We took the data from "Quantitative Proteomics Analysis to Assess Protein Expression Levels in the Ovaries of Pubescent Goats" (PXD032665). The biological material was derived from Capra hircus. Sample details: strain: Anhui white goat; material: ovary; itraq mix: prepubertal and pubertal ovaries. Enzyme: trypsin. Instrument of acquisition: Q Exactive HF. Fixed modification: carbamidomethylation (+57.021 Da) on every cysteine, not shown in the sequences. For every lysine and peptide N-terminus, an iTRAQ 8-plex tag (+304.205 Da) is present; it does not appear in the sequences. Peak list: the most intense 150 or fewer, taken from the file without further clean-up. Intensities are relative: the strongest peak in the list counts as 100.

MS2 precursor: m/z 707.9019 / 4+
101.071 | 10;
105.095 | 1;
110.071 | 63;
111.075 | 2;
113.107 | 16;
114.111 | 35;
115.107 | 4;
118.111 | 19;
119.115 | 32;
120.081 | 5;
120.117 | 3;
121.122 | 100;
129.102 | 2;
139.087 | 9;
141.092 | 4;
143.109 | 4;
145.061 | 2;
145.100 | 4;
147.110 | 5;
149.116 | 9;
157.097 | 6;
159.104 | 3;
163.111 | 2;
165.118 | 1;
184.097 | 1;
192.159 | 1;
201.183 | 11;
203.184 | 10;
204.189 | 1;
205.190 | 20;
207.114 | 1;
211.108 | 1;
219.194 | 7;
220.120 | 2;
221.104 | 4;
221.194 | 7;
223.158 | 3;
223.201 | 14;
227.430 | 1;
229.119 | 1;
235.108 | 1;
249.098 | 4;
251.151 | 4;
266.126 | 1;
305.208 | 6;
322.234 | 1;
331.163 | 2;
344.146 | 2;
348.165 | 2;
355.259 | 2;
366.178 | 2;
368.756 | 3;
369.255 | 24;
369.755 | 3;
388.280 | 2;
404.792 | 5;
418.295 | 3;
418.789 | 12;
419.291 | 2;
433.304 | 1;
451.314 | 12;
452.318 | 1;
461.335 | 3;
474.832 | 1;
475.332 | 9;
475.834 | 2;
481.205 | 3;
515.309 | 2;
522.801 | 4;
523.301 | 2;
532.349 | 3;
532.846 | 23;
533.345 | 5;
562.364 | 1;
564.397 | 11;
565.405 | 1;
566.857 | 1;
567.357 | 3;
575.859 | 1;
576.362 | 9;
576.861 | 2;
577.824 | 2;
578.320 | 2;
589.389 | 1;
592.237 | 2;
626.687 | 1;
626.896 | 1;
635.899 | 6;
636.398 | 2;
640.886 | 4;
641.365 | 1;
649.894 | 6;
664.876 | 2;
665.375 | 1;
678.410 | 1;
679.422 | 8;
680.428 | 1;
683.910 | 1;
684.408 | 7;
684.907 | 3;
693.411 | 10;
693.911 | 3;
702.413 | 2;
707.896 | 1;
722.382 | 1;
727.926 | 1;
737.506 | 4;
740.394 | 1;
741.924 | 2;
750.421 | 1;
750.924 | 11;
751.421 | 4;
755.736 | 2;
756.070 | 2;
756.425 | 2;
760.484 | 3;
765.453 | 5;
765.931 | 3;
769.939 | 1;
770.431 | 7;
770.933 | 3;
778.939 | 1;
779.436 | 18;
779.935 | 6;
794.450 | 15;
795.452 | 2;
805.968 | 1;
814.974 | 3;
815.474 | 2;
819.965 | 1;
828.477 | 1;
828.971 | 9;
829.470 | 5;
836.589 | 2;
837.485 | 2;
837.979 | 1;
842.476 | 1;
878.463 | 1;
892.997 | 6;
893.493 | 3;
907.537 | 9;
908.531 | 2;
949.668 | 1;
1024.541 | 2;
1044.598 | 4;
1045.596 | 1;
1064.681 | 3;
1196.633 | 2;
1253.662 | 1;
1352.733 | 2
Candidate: KVLDSFSN[+0.9840]GVQHLDDLK [almost certain, 99%]
Chemical formula: C105[13C]21H206N31[15N]3O38
Monoisotopic mass: 2827.5848 Da
Precursor error: -2.2 ppm
Organism: Capra hircus
Residues whose order the peaks leave open: none
Interpreted peaks: 121.122 (reporter) | 110.071 (imm H) | 114.111 (reporter) | 119.115 (reporter) | 369.255 (b1^2) | 532.846 (b4^2) | 118.111 (reporter) | 779.436 (b9^2) | 113.107 (reporter) | 794.450 (y4) | 418.789 (b2^2) | 451.314 (y1) | 564.397 (y2) | 750.924 (b8^2) | 101.071 (imm Q) | 693.411 (b7^2) | 828.971 (b10^2) | 475.332 (b3^2) | 576.362 (b5^2) | 907.537 (y5) | 679.422 (y3) | 770.431 (b9-H2O^2) | 684.408 (b7-H2O^2) | 649.894 (b6^2) | 779.935 (b9^2 13C) | 157.097 (internal-GV) | 305.208 (whole tag) | 892.997 (b11^2) | 533.345 (b4^2 13C) | 829.470 (b10^2 13C) | 522.801 (y6^2) | 737.506 (b1) | 251.151 (internal-HL) | 1044.598 (y6) | 751.421 (b8^2 13C) | 640.886 (b6-H2O^2) | 115.107 (reporter) | 120.117 (reporter) | 770.933 (b9-H2O^2 13C) | 693.911 (b7^2 13C) | 684.907 (b7-H2O^2 13C) | 369.755 (b1^2 13C) | 1064.681 (b4) | 893.493 (b11^2 13C) | 567.357 (b5-H2O^2) | 576.861 (b5^2 13C) | 836.589 (b2) | 419.291 (b2^2 13C) | 577.824 (y7-H2O^2) | 129.102 (internal-GV-CO) | 741.924 (b8-H2O^2) | 475.834 (b3^2 13C) | 755.736 (b15^3) | 795.452 (y4 13C) | 578.320 (y7-H2O^2 13C) | 111.075 (imm H 13C) | 523.301 (y6^2 13C) | 664.876 (y9^2) | 756.070 (b15^3 13C) | 1045.596 (y6 13C) | 433.304 (y1-H2O) | 722.382 (y10^2) | 229.119 (internal-LD) | 641.365 (b12^3) | 819.965 (b10-H2O^2) | 235.108 (internal-SF) | 565.405 (y2 13C) | 452.318 (y1 13C) | 707.896 (precursor^4) | 949.668 (b3) | 665.375 (y9^2 13C) | 680.428 (y3 13C)